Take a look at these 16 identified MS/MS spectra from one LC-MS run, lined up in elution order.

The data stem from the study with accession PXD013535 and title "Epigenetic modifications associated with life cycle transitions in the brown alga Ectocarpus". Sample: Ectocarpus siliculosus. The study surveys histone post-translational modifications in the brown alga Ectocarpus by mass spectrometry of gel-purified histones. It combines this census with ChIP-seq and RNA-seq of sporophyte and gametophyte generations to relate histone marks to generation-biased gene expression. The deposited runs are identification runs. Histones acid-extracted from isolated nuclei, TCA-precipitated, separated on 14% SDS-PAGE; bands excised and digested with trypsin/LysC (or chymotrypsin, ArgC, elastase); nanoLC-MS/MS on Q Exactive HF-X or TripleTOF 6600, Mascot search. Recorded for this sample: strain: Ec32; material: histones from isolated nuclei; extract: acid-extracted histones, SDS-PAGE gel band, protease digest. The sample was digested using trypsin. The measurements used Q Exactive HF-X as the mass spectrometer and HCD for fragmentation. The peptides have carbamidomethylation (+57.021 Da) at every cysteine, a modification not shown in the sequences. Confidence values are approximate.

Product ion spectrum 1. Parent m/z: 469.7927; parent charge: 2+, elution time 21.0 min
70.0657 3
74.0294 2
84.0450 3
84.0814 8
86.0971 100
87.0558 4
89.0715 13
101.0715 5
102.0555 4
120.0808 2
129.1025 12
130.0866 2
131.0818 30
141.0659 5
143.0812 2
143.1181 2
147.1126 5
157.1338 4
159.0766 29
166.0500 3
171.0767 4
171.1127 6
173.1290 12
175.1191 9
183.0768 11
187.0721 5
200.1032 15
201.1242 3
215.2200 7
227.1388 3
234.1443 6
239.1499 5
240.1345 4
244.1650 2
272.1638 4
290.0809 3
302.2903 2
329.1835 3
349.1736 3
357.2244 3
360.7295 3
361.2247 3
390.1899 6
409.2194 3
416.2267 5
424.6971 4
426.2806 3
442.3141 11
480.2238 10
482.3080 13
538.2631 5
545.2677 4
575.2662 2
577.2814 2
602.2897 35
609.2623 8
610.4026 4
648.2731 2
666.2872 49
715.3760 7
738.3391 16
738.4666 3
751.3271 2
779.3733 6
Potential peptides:
1. TVQKPIPR: 95%
Fragment ions: imm(P) (70.0657) | imm(Q-NH3) (84.0450) | imm(K-NH3) (84.0814) | imm(L/I) (86.0971) | imm(Q) (101.0715) | a2+ (173.1290) | y1+ (175.1191) | b2+ (201.1242) | b3+ (329.1835) | y6-NH3++ (361.2247) | y4+ (482.3080) | y5+ (610.4026) | y6+ (738.4666)
Further peaks fit a co-eluting peptide: SAIGEGM[Oxidation]TR (2+), giving b2+ (159.0766) | b3+ (272.1638) | y4+ (480.2238) | y6+ (666.2872) | y7+ (779.3733)

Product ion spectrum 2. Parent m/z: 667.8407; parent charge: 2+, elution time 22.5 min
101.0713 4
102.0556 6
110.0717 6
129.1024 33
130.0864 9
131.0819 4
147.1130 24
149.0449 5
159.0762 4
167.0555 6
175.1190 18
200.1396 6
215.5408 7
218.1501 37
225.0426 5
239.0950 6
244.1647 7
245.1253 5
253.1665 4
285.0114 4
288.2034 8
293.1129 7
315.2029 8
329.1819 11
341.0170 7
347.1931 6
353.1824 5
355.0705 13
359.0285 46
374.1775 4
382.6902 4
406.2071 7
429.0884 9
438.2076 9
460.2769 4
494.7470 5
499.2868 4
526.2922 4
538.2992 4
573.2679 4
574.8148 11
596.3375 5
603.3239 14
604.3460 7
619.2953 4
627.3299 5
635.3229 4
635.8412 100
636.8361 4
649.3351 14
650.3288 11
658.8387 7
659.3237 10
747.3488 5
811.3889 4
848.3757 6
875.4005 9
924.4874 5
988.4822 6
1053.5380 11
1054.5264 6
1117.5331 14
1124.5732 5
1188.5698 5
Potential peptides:
1. LRDSM[Oxidation]QQLEAK: 99%
Fragment ions: imm(Q) (101.0713) | imm(E) (102.0556) | y1-H2O+ (129.1024) | y1-NH3+ (130.0864) | y1+ (147.1130) | y2-H2O+ (200.1396) | y2+ (218.1501) | b2-NH3+ (253.1665) | y3-H2O+ (329.1819) | y3+ (347.1931) | b6++ (374.1775) | b7++ (438.2076) | y4+ (460.2769) | b8++ (494.7470) | precursor-CH4SO++ (635.8412) | precursor-H2O++ (658.8387) | precursor-NH3++ (659.3237) | b6+ (747.3488) | b7+ (875.4005) | b8-CH4SO+ (924.4874) | b8+ (988.4822) | b9-CH4SO+ (1053.5380) | b9+ (1117.5331) | b10-CH4SO+ (1124.5732) | b10+ (1188.5698)

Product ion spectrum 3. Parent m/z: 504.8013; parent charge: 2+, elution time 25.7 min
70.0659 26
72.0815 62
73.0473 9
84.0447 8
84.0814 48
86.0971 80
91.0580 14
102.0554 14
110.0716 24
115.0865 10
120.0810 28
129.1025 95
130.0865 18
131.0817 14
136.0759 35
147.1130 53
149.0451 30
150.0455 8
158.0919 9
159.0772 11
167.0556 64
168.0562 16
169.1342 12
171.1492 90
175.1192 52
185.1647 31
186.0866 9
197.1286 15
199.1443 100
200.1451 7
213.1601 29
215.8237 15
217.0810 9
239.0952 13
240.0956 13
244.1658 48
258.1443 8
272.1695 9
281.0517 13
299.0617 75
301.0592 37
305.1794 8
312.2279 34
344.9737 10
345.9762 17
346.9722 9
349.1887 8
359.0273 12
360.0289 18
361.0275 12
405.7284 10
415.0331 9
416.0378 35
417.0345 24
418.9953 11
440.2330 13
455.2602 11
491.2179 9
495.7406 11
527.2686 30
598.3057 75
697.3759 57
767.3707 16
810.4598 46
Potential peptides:
1. VVIVASGAHR: 99%
Fragment ions: imm(V) (72.0815) | imm(L/I) (86.0971) | imm(H) (110.0716) | internal AS-CO (131.0817) | y1-NH3+ (158.0919) | internal AS (159.0772) | a2+ (171.1492) | y1+ (175.1192) | internal VI-CO (185.1647) | b2+ (199.1443) | b2+ isotope (200.1451) | internal VI (213.1601) | internal VAS (258.1443) | b3+ (312.2279) | y7++ (349.1887) | y8++ (405.7284) | y4+ (440.2330) | y9++ (455.2602) | y5+ (527.2686) | y6+ (598.3057) | y7+ (697.3759) | y8+ (810.4598)

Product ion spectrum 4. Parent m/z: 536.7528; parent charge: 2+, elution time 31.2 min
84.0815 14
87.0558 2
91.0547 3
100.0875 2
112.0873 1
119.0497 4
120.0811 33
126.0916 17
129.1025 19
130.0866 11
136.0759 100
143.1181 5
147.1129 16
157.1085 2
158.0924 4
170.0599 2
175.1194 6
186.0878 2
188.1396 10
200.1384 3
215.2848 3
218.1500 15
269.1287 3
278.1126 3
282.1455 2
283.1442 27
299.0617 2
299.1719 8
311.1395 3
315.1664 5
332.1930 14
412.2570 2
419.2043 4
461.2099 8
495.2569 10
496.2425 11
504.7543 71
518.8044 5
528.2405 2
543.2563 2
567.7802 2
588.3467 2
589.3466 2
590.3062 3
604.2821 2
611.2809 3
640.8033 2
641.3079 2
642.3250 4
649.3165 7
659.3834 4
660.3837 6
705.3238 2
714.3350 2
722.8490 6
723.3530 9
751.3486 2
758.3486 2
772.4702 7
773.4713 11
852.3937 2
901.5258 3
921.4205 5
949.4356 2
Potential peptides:
1. RFDANFM[Oxidation]R: 90%
Fragment ions: imm(N) (87.0558) | imm(R-NH3) (112.0873) | imm(F) (120.0811) | y1-H2O+ (157.1085) | y1-NH3+ (158.0924) | y1+ (175.1194) | b3+ (419.2043) | precursor-CH4SO++ (504.7543) | precursor-NH3++ (528.2405) | y5-CH4SO+ (590.3062) | b5+ (604.2821) | a6+ (723.3530) | b6+ (751.3486)

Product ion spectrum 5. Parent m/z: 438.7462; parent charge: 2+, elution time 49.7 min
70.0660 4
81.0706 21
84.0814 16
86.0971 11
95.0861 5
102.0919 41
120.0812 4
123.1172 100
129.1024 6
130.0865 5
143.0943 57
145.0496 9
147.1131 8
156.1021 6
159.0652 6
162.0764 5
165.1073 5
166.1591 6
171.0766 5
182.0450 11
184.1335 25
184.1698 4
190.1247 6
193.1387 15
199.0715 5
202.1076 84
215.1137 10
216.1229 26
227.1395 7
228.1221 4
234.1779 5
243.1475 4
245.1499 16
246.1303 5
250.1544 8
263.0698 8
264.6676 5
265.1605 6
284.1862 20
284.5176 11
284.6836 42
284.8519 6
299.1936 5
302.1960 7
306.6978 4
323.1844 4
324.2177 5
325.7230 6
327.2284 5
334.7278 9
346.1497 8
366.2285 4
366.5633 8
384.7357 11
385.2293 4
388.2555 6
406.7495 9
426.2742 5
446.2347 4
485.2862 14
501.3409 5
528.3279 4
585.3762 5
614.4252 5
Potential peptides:
1. DM[Oxidation]LIAGIK: 90%
Fragment ions: imm(K-NH3) (84.0814) | imm(L/I) (86.0971) | y1-H2O+ (129.1024) | y1-NH3+ (130.0865) | y1+ (147.1131) | b2-CH4SO+ (199.0715) | b2+ (263.0698) | y4+ (388.2555) | precursor-CH4SO++ (406.7495) | y5+ (501.3409) | y6+ (614.4252)

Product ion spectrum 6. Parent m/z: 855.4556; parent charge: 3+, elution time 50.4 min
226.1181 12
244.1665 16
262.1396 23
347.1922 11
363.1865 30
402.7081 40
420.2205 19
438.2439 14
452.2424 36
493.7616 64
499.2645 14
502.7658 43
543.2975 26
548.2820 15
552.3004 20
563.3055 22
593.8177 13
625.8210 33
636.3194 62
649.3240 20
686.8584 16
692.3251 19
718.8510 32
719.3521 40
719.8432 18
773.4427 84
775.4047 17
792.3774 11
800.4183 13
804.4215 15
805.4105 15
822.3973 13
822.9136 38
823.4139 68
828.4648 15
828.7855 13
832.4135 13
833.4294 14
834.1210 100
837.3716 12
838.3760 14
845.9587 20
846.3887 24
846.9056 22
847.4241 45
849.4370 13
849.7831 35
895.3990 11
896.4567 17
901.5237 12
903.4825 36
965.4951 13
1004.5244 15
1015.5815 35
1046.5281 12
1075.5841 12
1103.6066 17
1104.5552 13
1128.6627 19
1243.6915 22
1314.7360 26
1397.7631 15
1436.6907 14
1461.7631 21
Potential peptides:
1. NLRDHPAVTVM[Oxidation]ADINKPISITDK: 99%
Fragment ions: y2+ (262.1396) | y3+ (363.1865) | b7++ (402.7081) | b8++ (452.2424) | b9-H2O++ (493.7616) | b4+ (499.2645) | b9++ (502.7658) | b10-H2O++ (543.2975) | b10++ (552.3004) | y5+ (563.3055) | b11++ (625.8210) | b5+ (636.3194) | b13++ (718.8510) | b13++ isotope (719.3521) | y7+ (773.4427) | b14++ (775.4047) | b7+ (804.4215) | y15-NH3++ (822.9136) | b15-H2O++ (823.4139) | b15++ (832.4135) | precursor-CH4SO+++ (834.1210) | precursor-H2O+++ (849.4370) | precursor-NH3+++ (849.7831) | b16++ (896.4567) | y8+ (901.5237) | b8+ (903.4825) | b9+ (1004.5244) | y9+ (1015.5815) | b10+ (1103.6066) | y10+ (1128.6627) | y11+ (1243.6915) | y12+ (1314.7360) | y13-CH4SO+ (1397.7631) | b13+ (1436.6907) | y13+ (1461.7631)

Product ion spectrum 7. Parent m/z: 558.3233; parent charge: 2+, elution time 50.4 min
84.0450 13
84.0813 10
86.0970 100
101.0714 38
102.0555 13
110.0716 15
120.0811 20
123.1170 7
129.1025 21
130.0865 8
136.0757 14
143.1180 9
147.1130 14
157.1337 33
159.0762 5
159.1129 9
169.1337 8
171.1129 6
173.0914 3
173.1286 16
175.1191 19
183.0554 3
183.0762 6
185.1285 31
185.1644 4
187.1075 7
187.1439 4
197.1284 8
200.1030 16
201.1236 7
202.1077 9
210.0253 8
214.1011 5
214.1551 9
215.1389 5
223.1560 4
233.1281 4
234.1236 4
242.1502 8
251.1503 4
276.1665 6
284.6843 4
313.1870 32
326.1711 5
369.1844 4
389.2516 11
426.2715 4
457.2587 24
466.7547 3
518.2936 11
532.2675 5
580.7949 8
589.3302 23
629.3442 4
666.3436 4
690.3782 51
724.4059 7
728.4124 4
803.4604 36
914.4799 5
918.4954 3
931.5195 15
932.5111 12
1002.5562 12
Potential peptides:
1. IAQLTAELTR: 99%
Fragment ions: imm(E-H2O) (84.0450) | imm(L/I) (86.0970) | imm(Q) (101.0714) | imm(E) (102.0555) | a2+ (157.1337) | internal TA (173.0914) | y1+ (175.1191) | b2+ (185.1285) | internal LT-CO (187.1439) | internal LT-H2O (197.1284) | internal AQ (200.1030) | internal QL-CO (214.1551) | internal LT (215.1389) | internal QL (242.1502) | y2+ (276.1665) | b3+ (313.1870) | y3+ (389.2516) | b4+ (426.2715) | y8-H2O++ (457.2587) | y4+ (518.2936) | y5+ (589.3302) | y6+ (690.3782) | y7+ (803.4604) | y8+ (931.5195) | y9+ (1002.5562)

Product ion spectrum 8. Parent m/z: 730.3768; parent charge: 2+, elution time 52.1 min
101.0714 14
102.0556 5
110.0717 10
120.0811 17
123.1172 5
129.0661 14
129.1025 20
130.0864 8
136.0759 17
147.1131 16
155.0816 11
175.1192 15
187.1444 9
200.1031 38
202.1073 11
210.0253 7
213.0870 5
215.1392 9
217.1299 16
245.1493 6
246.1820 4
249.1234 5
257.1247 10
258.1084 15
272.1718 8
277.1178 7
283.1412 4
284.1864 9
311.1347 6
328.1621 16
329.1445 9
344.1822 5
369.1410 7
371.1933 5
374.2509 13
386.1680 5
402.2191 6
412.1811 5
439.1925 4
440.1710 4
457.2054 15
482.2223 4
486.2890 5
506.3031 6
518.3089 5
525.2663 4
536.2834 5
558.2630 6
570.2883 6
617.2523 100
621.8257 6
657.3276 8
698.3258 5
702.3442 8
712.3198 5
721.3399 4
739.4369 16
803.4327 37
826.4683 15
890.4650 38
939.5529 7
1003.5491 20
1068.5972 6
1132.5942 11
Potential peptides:
1. AGAQELSPAEM[Oxidation]LVK: 99%
Fragment ions: a2+ (101.0714) | imm(E) (102.0556) | b2+ (129.0661) | y1-H2O+ (129.1025) | y1-NH3+ (130.0864) | y1+ (147.1131) | b3+ (200.1031) | y2+ (246.1820) | internal GAQ (257.1247) | b4-NH3+ (311.1347) | b4+ (328.1621) | internal AQE (329.1445) | internal QEL (371.1933) | internal GAQE (386.1680) | y7++ (402.2191) | b5-H2O+ (439.1925) | b5+ (457.2054) | y4+ (506.3031) | internal PAEM[Oxidation]L (558.2630) | b6+ (570.2883) | y11-H2O++ (621.8257) | b7+ (657.3276) | y7-CH4SO+ (739.4369) | y7+ (803.4327) | y8-CH4SO+ (826.4683) | y8+ (890.4650) | y9-CH4SO+ (939.5529) | y9+ (1003.5491) | y10-CH4SO+ (1068.5972) | y10+ (1132.5942)

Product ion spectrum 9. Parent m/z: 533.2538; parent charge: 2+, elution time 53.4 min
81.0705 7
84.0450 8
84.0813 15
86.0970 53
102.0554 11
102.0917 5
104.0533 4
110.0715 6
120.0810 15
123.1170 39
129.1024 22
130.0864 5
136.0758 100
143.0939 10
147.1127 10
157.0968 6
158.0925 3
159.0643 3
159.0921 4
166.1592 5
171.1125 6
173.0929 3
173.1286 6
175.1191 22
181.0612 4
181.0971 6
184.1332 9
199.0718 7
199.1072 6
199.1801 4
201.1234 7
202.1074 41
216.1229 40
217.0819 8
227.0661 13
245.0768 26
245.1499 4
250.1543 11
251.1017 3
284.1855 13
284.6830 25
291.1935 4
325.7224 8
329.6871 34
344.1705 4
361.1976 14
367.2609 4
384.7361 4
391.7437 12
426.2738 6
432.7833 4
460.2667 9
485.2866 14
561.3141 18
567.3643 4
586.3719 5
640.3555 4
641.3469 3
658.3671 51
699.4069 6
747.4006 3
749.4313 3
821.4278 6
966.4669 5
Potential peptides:
1. EDYPTVWR: 99%
Fragment ions: imm(E-H2O) (84.0450) | a1+ (102.0554) | imm(Y) (136.0758) | y1-NH3+ (158.0925) | imm(W) (159.0921) | internal PT-CO (171.1125) | internal TV-CO (173.1286) | y1+ (175.1191) | internal PT-H2O (181.0971) | internal PT (199.1072) | internal TV (201.1234) | a2+ (217.0819) | b2-H2O+ (227.0661) | b2+ (245.0768) | y5++ (329.6871) | y2-NH3+ (344.1705) | y2+ (361.1976) | y3+ (460.2667) | y4+ (561.3141) | y5-H2O+ (640.3555) | y5-NH3+ (641.3469) | y5+ (658.3671) | y6+ (821.4278)

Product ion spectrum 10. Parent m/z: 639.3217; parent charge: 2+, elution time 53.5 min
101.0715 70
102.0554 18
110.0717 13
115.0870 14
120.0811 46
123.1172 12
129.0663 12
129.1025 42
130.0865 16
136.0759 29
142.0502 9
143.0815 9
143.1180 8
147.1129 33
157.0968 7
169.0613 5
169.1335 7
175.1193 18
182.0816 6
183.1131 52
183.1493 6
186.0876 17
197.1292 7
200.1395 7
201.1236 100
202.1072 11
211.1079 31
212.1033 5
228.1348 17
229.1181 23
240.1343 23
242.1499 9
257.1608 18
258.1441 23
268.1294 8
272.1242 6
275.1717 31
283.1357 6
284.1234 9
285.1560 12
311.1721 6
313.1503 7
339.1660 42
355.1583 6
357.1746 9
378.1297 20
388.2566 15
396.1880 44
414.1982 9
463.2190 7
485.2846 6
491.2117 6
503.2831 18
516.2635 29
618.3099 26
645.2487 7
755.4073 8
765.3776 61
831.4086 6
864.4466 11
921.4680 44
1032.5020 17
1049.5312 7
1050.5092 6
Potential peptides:
1. EVQGVFDDIQK: 99%
Fragment ions: imm(Q) (101.0715) | a1+ (102.0554) | imm(F) (120.0811) | y1-H2O+ (129.1025) | y1-NH3+ (130.0865) | y1+ (147.1129) | internal GV (157.0968) | internal QG (186.0876) | internal VQ-CO (200.1395) | a2+ (201.1236) | b2-H2O+ (211.1079) | internal VQ (228.1348) | b2+ (229.1181) | internal IQ (242.1499) | y2-H2O+ (257.1608) | y2-NH3+ (258.1441) | y2+ (275.1717) | internal VQG (285.1560) | b3-H2O+ (339.1660) | b3+ (357.1746) | internal FDD (378.1297) | y3+ (388.2566) | b4-H2O+ (396.1880) | b4+ (414.1982) | internal FDDI (491.2117) | y4+ (503.2831) | y9-H2O++ (516.2635) | y5+ (618.3099) | y6+ (765.3776) | y7+ (864.4466) | y8+ (921.4680) | y9-NH3+ (1032.5020) | y9+ (1049.5312)

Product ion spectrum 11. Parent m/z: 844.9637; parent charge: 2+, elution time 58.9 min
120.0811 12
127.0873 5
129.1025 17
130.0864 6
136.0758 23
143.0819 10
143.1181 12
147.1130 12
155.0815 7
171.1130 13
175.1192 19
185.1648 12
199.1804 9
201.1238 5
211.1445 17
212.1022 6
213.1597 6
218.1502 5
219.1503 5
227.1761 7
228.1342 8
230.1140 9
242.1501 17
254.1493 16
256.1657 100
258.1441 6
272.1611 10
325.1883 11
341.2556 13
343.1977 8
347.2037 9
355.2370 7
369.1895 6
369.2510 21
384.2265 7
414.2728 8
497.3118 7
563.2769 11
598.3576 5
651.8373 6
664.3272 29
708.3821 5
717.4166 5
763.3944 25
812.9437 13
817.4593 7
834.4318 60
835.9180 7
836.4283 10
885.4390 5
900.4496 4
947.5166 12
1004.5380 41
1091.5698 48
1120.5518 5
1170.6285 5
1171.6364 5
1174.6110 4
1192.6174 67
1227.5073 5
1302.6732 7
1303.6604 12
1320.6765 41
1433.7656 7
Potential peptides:
1. AALLQTSGIAVTSETAR: 99%
Fragment ions: b2+ (143.0819) | internal GI-CO (143.1181) | internal GI (171.1130) | y1+ (175.1192) | internal LL-CO (199.1804) | internal VT (201.1238) | internal QT-H2O (212.1022) | internal LL (227.1761) | internal QT (230.1140) | internal LQ (242.1501) | internal AVT-H2O (254.1493) | b3+ (256.1657) | internal SGI (258.1441) | internal AVT (272.1611) | internal LQT-H2O (325.1883) | a4+ (341.2556) | internal LQT (343.1977) | y3+ (347.2037) | internal LLQ (355.2370) | b4+ (369.2510) | b5+ (497.3118) | y5+ (563.2769) | b6+ (598.3576) | y13-H2O++ (651.8373) | y6+ (664.3272) | y14-H2O++ (708.3821) | y7+ (763.3944) | y8+ (834.4318) | y9+ (947.5166) | y10+ (1004.5380) | y11+ (1091.5698) | y12-H2O+ (1174.6110) | y12+ (1192.6174) | y13-H2O+ (1302.6732) | y13-NH3+ (1303.6604) | y13+ (1320.6765) | y14+ (1433.7656)

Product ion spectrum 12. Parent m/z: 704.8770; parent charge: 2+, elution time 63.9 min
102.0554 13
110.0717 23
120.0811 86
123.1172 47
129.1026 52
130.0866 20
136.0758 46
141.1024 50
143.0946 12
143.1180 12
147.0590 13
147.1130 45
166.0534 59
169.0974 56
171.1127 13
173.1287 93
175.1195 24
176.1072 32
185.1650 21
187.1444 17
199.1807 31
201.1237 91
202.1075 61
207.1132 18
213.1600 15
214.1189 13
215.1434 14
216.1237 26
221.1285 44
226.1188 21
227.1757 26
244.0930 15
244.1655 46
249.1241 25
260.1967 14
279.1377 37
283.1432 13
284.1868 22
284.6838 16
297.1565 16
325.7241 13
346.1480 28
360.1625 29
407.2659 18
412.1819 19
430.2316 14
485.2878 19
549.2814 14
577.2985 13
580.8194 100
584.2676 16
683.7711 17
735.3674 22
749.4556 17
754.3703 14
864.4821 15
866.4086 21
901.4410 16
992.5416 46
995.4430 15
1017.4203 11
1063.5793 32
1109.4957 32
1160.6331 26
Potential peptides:
1. FTPAGADSGVVFIK: 99%
Fragment ions: imm(F) (120.0811) | y1-H2O+ (129.1026) | y1-NH3+ (130.0866) | y1+ (147.1130) | a2+ (221.1285) | internal PAG (226.1188) | internal GAD (244.0930) | b2+ (249.1241) | y2+ (260.1967) | internal PAGA (297.1565) | y3+ (407.2659) | internal PAGAD (412.1819) | y12++ (580.8194) | y7+ (749.4556) | y8+ (864.4821) | y10+ (992.5416) | y11+ (1063.5793) | y12+ (1160.6331)

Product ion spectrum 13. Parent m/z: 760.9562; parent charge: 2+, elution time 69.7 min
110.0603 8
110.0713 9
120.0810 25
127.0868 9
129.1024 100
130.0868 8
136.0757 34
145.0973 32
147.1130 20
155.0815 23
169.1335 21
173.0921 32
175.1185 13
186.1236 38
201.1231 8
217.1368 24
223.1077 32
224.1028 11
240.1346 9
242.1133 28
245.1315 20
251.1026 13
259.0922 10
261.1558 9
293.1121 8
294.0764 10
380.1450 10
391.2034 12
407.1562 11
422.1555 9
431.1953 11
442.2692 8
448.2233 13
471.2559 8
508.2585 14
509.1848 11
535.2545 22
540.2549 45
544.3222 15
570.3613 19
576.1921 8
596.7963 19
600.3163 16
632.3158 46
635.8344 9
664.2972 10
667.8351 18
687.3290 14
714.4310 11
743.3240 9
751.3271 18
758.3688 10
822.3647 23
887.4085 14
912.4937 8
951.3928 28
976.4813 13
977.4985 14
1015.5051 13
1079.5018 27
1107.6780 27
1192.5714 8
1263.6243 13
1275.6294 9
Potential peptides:
1. DLGKPVLLDPLVNK: 90%
Fragment ions: y1-H2O+ (129.1024) | y1-NH3+ (130.0868) | y1+ (147.1130) | a2+ (201.1231) | y2+ (261.1558) | y5+ (570.3613) | y10+ (1107.6780)

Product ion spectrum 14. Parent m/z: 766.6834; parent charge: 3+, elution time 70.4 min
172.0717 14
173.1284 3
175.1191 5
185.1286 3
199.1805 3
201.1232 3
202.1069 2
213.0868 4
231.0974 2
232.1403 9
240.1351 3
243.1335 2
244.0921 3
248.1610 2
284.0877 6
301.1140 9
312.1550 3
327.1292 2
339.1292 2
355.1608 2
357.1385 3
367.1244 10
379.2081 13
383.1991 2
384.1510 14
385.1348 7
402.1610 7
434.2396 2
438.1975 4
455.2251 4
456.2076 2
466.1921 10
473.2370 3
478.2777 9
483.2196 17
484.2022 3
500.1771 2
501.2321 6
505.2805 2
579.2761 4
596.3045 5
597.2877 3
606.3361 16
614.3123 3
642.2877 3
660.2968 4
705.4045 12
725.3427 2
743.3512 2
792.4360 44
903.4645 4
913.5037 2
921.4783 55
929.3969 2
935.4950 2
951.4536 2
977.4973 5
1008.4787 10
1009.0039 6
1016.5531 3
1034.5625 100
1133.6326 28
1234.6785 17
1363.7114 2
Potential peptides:
1. [Gln->pyro-Glu]-QKEGSFPGDM[Oxidation]TLGGEPYAWTK: 90%
Fragment ions: b2+ (240.1351) | y2+ (248.1610) | y6++ (383.1991) | y3+ (434.2396) | y4+ (505.2805) | b6-H2O+ (642.2877) | b6+ (660.2968) | b9+ (929.3969) | y8+ (951.4536) | y9+ (1008.4787)

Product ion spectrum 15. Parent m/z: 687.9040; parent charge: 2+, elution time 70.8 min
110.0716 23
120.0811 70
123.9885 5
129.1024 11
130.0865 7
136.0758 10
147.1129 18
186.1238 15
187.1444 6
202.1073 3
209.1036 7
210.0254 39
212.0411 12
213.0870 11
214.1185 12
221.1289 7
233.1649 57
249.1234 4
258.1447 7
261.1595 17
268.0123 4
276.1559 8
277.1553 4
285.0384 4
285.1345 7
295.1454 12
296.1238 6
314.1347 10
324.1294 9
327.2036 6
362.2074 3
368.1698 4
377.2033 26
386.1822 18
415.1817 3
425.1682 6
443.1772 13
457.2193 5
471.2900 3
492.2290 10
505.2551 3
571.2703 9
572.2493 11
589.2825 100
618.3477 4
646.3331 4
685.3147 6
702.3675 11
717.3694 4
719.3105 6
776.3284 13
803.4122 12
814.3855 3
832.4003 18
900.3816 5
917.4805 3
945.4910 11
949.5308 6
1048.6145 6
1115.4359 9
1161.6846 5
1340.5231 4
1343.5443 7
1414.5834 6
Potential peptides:
1. NVIVTYLTGPGLK: 90%
Fragment ions: y1-H2O+ (129.1024) | y1-NH3+ (130.0865) | imm(Y) (136.0758) | y1+ (147.1129) | a2+ (186.1238) | b2+ (214.1185) | b3+ (327.2036) | y5+ (471.2900) | y9+ (949.5308) | y10+ (1048.6145) | y11+ (1161.6846)

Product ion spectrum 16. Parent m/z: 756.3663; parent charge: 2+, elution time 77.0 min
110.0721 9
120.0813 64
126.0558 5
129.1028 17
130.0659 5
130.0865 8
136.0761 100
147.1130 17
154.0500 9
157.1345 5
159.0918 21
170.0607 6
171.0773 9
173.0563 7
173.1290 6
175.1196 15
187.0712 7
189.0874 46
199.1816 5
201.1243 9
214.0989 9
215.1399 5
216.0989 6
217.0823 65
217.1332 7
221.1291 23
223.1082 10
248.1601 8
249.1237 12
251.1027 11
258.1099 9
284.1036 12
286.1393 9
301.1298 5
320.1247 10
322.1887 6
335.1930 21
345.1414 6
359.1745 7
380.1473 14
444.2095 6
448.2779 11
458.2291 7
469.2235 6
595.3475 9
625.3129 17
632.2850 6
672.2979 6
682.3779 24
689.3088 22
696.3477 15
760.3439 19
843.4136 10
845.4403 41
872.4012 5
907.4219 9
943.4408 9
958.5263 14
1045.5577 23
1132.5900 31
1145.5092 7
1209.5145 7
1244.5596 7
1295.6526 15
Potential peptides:
1. SEYSSLYSFLSTK: 99%
Fragment ions: imm(F) (120.0813) | y1-H2O+ (129.1028) | y1-NH3+ (130.0865) | imm(Y) (136.0761) | y1+ (147.1130) | a2+ (189.0874) | b2+ (217.0823) | internal YS-CO (223.1082) | y2+ (248.1601) | internal YS (251.1027) | y3+ (335.1930) | b3+ (380.1473) | y4+ (448.2779) | y5+ (595.3475) | y6+ (682.3779) | y7+ (845.4403) | y8+ (958.5263) | y9+ (1045.5577) | y10+ (1132.5900) | y11+ (1295.6526)
Further peaks fit a co-eluting peptide: ISQEVEGEALGDEFAGYM[Oxidation]FR (3+), giving y1+ (175.1196) | b2+ (201.1243) | y2+ (322.1887) | y3+ (469.2235) | y4+ (632.2850) | y5+ (689.3088) | y6+ (760.3439) | b8+ (872.4012) | b9+ (943.4408)